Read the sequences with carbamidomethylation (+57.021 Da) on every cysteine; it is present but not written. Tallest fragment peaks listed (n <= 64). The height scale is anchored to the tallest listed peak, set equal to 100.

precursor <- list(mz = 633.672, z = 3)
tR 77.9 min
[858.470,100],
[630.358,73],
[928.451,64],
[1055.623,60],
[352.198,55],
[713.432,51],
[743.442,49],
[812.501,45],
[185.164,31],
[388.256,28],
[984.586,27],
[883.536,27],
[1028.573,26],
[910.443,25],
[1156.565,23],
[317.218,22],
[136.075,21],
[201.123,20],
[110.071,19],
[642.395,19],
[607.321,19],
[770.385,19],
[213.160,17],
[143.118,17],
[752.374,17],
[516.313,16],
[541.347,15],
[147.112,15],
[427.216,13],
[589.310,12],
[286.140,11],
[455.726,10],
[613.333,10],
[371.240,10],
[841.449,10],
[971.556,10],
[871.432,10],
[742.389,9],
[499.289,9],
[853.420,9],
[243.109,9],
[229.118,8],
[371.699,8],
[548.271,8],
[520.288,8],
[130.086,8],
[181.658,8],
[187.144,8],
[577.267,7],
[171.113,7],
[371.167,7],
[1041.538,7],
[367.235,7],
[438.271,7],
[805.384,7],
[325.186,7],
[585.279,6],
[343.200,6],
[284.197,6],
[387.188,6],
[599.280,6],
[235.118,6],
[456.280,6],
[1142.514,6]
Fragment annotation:
| m/z | ion |
|---|---|
| 147.112 | y1 +K |
| 317.218 | y3 +GI |
| 388.256 | y4 +A |
| 516.313 | y5 +Q |
| 630.358 | y6 +N |
| 743.442 | y7 +L |
| 858.470 | y8 +D |
| 971.556 | y9 +L |
| 1028.573 | y10 +G |
| 352.198 | b3 +TLH |
| 520.288 | b5 +PA |
| 607.321 | b6 +S |
| 770.385 | b7 +Y |
| 871.432 | b8 +T |
| 928.451 | b9 +G |
| 1041.538 | b10 +L |
| 1156.565 | b11 +D |
| 130.086 | y1-17 |
| 499.289 | y5-17 |
| 613.333 | y6-17 |
| 841.449 | y8-17 |
| 589.310 | b6-18 |
| 752.374 | b7-18 |
| 853.420 | b8-18 |
| 427.216 | b8-18^2+ |
| 910.443 | b9-18 |
| 455.726 | b9-18^2+ |
| 187.144 | a2 |
| 742.389 | a7 |
| 143.118 | int. GL-28 |
| 171.113 | int. GL |
| 201.123 | int. LD-28 |
| 229.118 | int. LD |
| 235.118 | int. HP |
| 243.109 | int. NQ |
| 286.140 | int. GLD |
| 371.167 | int. NQAG |
| 387.188 | int. TGLD |
| 110.071 | immonium H |
| 136.075 | immonium Y |
Likeliest peptide: TLHPASYTGLDLNQAGIK 99%
Modifications: none
Calculated mass: 1897.9898 Da
Share of listed intensity explained: 67%
Protein match: Phthiotriol/phenolphthiotriol dimycocerosates methyltransferase (Rv2952, P9WIN3)
Species: Mycobacterium tuberculosis
Order not fixed by the main ion series: T1-H3, P4-A5, G16-I17
Probably mixed in: LVATAVATGLPVR, charge 2, m/z 634.39; its peaks: b2 213.160, b3 284.197, y3 371.240, b5 456.280, y5 541.347, y6 642.395, y7 713.432, y8 812.501, y9 883.536, y10 984.586, y11 1055.623

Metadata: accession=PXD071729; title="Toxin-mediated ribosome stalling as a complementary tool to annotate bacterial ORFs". This sample is of Mycobacterium tuberculosis H37Rv origin. Enzymatic digestion was performed using trypsin. Instrument of acquisition: Orbitrap Eclipse.